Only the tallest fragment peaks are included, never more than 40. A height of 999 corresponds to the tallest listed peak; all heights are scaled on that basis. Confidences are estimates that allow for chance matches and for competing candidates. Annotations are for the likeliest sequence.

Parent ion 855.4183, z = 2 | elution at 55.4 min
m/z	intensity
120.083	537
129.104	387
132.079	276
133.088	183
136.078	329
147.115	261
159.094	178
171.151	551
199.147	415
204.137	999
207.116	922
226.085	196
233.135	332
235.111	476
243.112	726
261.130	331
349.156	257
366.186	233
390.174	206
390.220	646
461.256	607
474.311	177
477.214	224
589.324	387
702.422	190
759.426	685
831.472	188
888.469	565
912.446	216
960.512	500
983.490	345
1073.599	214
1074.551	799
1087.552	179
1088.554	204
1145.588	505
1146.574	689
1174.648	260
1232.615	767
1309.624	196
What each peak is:
m/z 147.115: y1 +K
m/z 204.137: y2 +G
m/z 390.220: y3 +W
m/z 461.256: y4 +A
m/z 589.324: y5 +Q
m/z 759.426: y7 +GL
m/z 888.469: y8 +E
m/z 1074.551: y9 +W
m/z 1145.588: y10 +A
m/z 1232.615: y11 +S
m/z 235.111: b2 +SF
m/z 349.156: b3 +N
m/z 477.214: b4 +Q
m/z 129.104: y1-H2O
m/z 207.116: a2
m/z 243.112: internal NQ
m/z 120.083: imm F
m/z 159.094: imm W
Suggested sequence: SFNQSAWEGLQAWGK as its M+1 isotope (confidence 0.90)
Chemical formula: C78H109N21O23
Calculated mass: 1707.8005 Da
Bond coverage: 12 of 14
Apparently also in the isolation window: M(ox)LEM(ox)TIEELDLSVR, 2+, precursor 855.93. Ions: b2 261.130, b3 390.174, y4 474.311, y6 702.422, y7 831.472, y8 960.512, y9 1073.599, y10 1174.648

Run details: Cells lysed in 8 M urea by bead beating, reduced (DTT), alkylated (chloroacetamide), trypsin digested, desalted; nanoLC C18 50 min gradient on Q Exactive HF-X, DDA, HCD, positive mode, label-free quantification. Sample details: material: bacterial cells; medium: meat simulation medium; time: exponential growth phase. Peptides were produced with trypsin as the protease. The fragmentation method was HCD, and the measurements were made on Q Exactive HF-X.